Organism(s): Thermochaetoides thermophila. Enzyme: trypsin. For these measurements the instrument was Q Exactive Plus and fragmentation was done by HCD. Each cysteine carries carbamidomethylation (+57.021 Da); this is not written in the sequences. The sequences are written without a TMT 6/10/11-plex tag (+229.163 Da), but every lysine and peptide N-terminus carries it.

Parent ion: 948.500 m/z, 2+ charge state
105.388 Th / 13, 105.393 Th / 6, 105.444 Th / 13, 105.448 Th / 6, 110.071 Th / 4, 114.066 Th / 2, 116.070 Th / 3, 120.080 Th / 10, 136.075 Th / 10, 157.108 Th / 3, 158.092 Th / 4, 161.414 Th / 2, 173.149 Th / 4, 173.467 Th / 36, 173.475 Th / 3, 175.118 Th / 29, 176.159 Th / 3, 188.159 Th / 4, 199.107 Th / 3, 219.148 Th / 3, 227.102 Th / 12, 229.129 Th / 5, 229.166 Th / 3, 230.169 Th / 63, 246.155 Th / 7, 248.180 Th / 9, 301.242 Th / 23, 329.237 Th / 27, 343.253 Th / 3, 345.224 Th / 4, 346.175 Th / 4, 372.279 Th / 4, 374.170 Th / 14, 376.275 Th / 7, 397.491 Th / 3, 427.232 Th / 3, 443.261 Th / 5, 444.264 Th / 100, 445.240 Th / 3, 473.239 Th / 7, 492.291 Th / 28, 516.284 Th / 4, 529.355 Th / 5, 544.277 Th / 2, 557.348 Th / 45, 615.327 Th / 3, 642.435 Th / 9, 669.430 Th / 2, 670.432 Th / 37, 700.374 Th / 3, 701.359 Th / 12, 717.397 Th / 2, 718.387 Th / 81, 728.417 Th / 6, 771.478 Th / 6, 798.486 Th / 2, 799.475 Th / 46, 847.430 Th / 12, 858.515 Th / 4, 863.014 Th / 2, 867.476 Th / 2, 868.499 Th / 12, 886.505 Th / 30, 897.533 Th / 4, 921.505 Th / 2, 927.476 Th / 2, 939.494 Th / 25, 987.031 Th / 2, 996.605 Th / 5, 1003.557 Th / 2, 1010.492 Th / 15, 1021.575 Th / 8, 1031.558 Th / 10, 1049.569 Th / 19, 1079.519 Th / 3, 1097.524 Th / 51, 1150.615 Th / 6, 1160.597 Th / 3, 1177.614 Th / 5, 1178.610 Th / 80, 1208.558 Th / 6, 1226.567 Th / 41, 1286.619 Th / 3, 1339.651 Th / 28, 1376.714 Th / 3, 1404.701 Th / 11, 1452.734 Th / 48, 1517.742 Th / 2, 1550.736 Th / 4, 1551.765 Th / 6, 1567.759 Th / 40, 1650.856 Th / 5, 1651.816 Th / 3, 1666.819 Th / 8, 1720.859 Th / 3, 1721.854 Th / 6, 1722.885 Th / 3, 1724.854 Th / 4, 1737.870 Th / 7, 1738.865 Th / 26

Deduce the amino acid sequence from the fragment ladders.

The precursor m/z of 948.500 at charge 2+ translates to a neutral mass of 1894.985 Da.

We read the y series from the C-terminus, starting from water plus a proton (19.018):
y1 175.118: +156.100 = R
y2 246.155: +71.037 = A
y3 345.224: +99.069 = V
y4 492.291: +147.067 = F
y6 718.387: +226.096 = a gap that fits E + P (order open)
y7 847.430: +129.043 = E
y8 1010.492: +163.062 = Y
y9 1097.524: +87.032 = S
y10 1226.567: +129.043 = E
y11 1339.651: +113.084 = L/I
y12 1452.734: +113.083 = L/I
y13 1567.759: +115.025 = D
From the last y ion to the whole peptide (MH+): 328.23 = V with the terminal +229.16

Reading from the N-terminal end, the b series starts at a proton (1.007):
b1 329.237: +328.230 = V with the terminal +229.16
b2 444.264: +115.027 = D
b3 557.348: +113.084 = L/I
b4 670.432: +113.084 = L/I
b5 799.475: +129.043 = E
b6 886.505: +87.030 = S
b7 1049.569: +163.064 = Y
b8 1178.610: +129.041 = E
b10 1404.701: +226.091 = a gap that fits E + P (order open)
b11 1551.765: +147.064 = F
Between the last b ion and the whole peptide (MH+ - H2O): 326.22 = a gap, left open

From these steps alone: VDLLESYE<gap 226.091>FVAR. Any L could be I.

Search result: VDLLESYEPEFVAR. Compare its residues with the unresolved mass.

226.091 Da is PE, whose residues add up to 226.095.
The whole peptide comes to 1894.988 Da, against 1894.985 measured.

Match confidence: 99%
Marked peaks: F immonium 120.080, Y immonium 136.075, y1-H2O 157.108, y1-NH3 158.092, y1 175.118, internal EP-CO 199.107, internal EP 227.102, y2-NH3 229.129, intact tag 230.169, y2 246.155, a1 301.242, b1 329.237, y3 345.224, internal PEF 374.170, b2 444.264, internal PEFV 473.239, y4 492.291, a3 529.355, internal PEFVA 544.277, b3 557.348, a4 642.435, b4 670.432, y6-H2O 700.374, y6-NH3 701.359, y6 718.387, a5 771.478, b5 799.475, y7 847.430, a6 858.515, b6-H2O 868.499, b6 886.505, precursor-H2O++ 939.494, y8 1010.492, a7 1021.575, b7-H2O 1031.558, b7 1049.569, y9-H2O 1079.519, y9 1097.524, a8 1150.615, b8-H2O 1160.597, b8 1178.610, y10-H2O 1208.558, y10 1226.567, y11 1339.651, a10 1376.714, b10 1404.701, y12 1452.734, y13-NH3 1550.736, b11 1551.765, y13 1567.759, b12 1650.856